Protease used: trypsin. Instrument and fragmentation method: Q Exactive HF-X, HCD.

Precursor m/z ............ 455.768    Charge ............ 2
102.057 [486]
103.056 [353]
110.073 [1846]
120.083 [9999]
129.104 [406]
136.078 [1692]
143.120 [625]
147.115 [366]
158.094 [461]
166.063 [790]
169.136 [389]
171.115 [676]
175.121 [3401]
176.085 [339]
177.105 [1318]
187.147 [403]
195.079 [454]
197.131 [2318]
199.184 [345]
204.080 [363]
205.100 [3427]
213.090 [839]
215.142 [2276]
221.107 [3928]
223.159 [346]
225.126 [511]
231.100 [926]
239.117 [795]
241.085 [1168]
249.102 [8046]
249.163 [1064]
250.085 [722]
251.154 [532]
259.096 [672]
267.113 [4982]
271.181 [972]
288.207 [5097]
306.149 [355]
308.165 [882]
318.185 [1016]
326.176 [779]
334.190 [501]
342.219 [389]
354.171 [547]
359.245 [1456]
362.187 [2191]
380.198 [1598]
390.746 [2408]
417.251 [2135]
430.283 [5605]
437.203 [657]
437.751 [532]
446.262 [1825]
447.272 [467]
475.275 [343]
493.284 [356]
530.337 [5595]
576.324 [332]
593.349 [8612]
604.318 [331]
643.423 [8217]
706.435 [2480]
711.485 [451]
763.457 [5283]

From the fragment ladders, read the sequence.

The precursor at m/z 455.768, charge 2+, has a neutral mass of 909.521 Da.

Reading the y ions from the C-terminus, with water plus a proton (19.018) as the start:
y1 175.121: +156.103 = R
y2 288.207: +113.086 = L/I
y3 359.245: +71.038 = A
y4 430.283: +71.038 = A
y5 593.349: +163.066 = Y
y6 706.435: +113.086 = L/I
y7 763.457: +57.022 = G
From the final y ion to the whole peptide (MH+): 147.07 = F

b-ion ladder, read starting at the N-terminus, from a single proton (1.007):
b2 205.100: +204.093 = a gap that fits F + G (order open)
b3 318.185: +113.085 = L/I

The match is FGLYAAIR (calculated mass 909.507 Da). The steps do not tell L from I, so the letters chosen there are not shown by the ladders.

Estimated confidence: 0.99
Peak assignments: imm F (120.083) | imm Y (136.078) | GL-CO internal (143.120) | y1-NH3+ (158.094) | GL internal (171.115) | y1+ (175.121) | a2+ (177.105) | b2+ (205.100) | y2-NH3+ (271.181) | y2+ (288.207) | YAA internal (306.149) | b3+ (318.185) | y3-NH3+ (342.219) | y3+ (359.245) | y4+ (430.283) | y5-NH3+ (576.324) | y5+ (593.349) | y6+ (706.435) | y7+ (763.457)